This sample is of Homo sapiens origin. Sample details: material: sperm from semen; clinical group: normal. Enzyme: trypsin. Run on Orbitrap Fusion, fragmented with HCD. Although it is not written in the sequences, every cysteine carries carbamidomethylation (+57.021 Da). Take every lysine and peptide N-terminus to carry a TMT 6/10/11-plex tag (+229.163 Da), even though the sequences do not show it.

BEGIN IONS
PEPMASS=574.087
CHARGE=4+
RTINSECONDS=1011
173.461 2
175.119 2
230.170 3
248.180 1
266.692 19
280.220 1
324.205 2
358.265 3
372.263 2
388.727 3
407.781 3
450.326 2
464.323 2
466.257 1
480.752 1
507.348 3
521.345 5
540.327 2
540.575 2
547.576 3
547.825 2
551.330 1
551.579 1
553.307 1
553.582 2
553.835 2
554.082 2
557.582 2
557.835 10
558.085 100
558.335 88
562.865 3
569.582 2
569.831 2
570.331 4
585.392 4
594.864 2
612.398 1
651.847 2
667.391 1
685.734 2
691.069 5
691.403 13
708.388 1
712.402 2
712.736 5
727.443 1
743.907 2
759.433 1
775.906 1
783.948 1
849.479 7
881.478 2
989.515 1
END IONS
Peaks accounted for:
y1	175.12
intact tag	230.17
y2(2+)	266.69
y3(2+)	324.21
b3(2+)	372.26
y4(2+)	388.73
b4(2+)	407.78
b5(2+)	464.32
b6(2+)	521.35
y7(2+)	553.31
parent-64(4+)	558.09
parent-64(4+) M+1	558.34
parent-18(4+)	569.58
parent-17(4+)	569.83
b7(2+)	594.86
y11-64(2+)	743.91
y11(2+)	775.91
b12(2+)	881.48
y6-17	989.52
Peptide: KGVAINM[+15.9949]VTEEDKR, probability 99%
Bond coverage: 9 of 13 | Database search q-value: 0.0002 | Protein: Eukaryotic initiation factor 4A-I (EIF4A1, P60842) | Position in protein: 369-382 | Organism: Homo sapiens | Precursor neutral mass: 2292.319 Da